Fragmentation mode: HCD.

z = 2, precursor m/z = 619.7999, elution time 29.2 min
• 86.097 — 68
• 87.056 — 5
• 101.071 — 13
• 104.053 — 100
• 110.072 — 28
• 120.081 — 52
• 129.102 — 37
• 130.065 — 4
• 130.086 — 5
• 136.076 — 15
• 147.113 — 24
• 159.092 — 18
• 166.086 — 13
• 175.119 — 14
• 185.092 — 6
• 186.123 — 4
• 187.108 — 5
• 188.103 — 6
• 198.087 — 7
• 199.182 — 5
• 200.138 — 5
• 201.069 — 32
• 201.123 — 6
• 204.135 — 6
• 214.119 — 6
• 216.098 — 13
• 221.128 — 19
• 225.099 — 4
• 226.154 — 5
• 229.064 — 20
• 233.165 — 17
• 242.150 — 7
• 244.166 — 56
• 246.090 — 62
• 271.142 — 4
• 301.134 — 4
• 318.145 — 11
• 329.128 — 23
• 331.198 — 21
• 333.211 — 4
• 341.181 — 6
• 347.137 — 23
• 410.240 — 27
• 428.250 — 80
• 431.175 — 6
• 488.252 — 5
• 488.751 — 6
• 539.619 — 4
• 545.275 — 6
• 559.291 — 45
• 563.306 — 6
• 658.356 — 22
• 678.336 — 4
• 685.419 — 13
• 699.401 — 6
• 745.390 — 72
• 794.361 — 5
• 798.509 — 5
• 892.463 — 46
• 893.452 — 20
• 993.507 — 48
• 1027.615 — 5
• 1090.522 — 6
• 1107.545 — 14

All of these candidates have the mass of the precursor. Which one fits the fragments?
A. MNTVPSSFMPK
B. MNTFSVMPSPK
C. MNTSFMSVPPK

B, namely MNTFSVMPSPK. Matches (b and y ions) = 7 for A, 12 for B and 8 for C.

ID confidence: very high
Peak assignments:
147.113 → y1
244.166 → y2
331.198 → y3
428.250 → y4
559.291 → y5
658.356 → y6
745.390 → y7
892.463 → y8
993.507 → y9
1107.545 → y10
246.090 → b2
347.137 → b3
129.102 → y1-H2O
130.086 → y1-NH3
226.154 → y2-H2O
410.240 → y4-H2O
271.142 → y5-H2O++
488.252 → y9-H2O++
1090.522 → y10-NH3
545.275 → y10-H2O++
229.064 → b2-NH3
329.128 → b3-H2O
185.092 → int(PS)
187.108 → int(SV)
188.103 → int(NT-CO)
198.087 → int(NT-H2O)
216.098 → int(NT)
318.145 → int(SVM)
87.056 → immonium N
104.053 → immonium M
120.081 → immonium F
488.751 → y9-H2O++ isotope